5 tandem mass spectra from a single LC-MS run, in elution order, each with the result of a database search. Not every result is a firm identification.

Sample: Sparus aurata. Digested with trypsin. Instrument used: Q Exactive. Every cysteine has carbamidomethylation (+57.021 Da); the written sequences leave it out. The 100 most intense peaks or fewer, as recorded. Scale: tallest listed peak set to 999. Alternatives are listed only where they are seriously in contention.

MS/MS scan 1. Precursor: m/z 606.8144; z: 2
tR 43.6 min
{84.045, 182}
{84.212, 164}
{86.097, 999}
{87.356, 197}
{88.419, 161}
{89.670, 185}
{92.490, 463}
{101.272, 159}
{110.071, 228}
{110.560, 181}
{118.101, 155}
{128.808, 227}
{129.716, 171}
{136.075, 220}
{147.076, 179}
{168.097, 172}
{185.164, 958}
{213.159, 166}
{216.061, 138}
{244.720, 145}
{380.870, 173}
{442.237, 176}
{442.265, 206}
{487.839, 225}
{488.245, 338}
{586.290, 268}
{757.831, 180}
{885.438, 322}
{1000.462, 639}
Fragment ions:
147.076  y1
586.290  y5
885.438  y8
1000.462  y9
213.159  b2
185.164  a2
84.045  immonium E-H2O
86.097  immonium L/I
Peptide matches:
#1 VIDGLERPGEQ, highly likely, 90%
Elemental formula: C51H85N15O19; Calculated mass: 1211.6146 Da; Mass error: -0.3 ppm; Intensity explained: 47%; Bond coverage: 4 of 10

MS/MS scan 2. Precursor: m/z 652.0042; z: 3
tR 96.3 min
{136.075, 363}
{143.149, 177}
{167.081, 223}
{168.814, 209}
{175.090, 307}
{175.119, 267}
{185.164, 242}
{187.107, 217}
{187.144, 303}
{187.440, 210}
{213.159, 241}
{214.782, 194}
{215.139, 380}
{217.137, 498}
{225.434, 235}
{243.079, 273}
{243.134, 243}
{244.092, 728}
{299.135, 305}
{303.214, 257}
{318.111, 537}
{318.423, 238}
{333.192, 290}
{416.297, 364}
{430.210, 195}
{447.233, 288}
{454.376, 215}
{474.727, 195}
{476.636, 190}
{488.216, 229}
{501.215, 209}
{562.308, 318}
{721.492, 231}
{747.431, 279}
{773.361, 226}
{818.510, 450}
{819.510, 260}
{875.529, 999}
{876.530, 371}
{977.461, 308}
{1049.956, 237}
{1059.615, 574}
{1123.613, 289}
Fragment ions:
303.214  y2
416.297  y3
818.510  y7
875.529  y8
1123.613  y10
562.308  y10 2+
244.092  b3
488.216  b5
1059.615  y10-CH4SO
318.111  internal GEM
819.510  y7 isotope
876.530  y8 isotope
Peptide matches:
#1 GGEMIETLTM[Oxidation]GSTTLIRK, highly likely, 90%
Elemental formula: C81H144N22O29S2; Calculated mass: 1952.9911 Da; Mass error: -0.2 ppm; Intensity explained: 40%; Bond coverage: 7 of 17

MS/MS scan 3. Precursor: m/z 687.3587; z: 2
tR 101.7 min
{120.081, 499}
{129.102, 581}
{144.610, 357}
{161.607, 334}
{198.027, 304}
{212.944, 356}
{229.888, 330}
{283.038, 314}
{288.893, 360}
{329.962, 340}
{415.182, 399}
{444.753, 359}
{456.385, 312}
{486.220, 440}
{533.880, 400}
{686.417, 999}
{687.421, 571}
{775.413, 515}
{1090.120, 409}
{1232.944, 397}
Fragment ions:
775.413  y7
444.753  y8 2+
415.182  b4
486.220  b5
Peptide matches:
#1 DIDAAILVGSM[Oxidation]PR, more likely than not, 70%
#2 DLDAAILVGSM[Oxidation]PR, less likely, 15%
These differ only by I and L, which have the same mass.

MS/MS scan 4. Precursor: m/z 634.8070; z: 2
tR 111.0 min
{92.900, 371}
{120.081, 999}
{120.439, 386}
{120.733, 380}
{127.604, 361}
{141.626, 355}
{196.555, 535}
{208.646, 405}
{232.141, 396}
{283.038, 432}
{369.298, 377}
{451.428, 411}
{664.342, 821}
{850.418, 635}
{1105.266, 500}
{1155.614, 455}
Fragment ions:
232.141  y2
664.342  y6
850.418  y7
120.081  immonium F
Peptide matches:
#1 YGPTWGIFDGR, highly likely, 90%
Elemental formula: C60H81N15O16; Calculated mass: 1267.5986 Da; Mass error: +0.7 ppm; Intensity explained: 36%; Bond coverage: 3 of 10

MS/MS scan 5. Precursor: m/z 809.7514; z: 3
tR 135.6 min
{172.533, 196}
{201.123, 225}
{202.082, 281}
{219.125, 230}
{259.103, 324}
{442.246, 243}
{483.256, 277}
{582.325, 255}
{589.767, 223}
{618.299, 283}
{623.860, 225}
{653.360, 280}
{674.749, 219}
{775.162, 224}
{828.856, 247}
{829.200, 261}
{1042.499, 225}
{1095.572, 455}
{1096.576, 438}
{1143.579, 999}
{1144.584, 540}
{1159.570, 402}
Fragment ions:
618.299  y5
1143.579  y10
202.082  b2
259.103  b3
483.256  internal PSGAVA
1144.584  y10 isotope
Peptide matches:
#1 NSGM[Oxidation]PSGAVAVAILPVTLDTPMNR, less likely, 35%
#2 NSGMPSGAVAVAILPVTLDTPM[Oxidation]NR, less likely, 25%
Positional isomers that this scan does not fully resolve.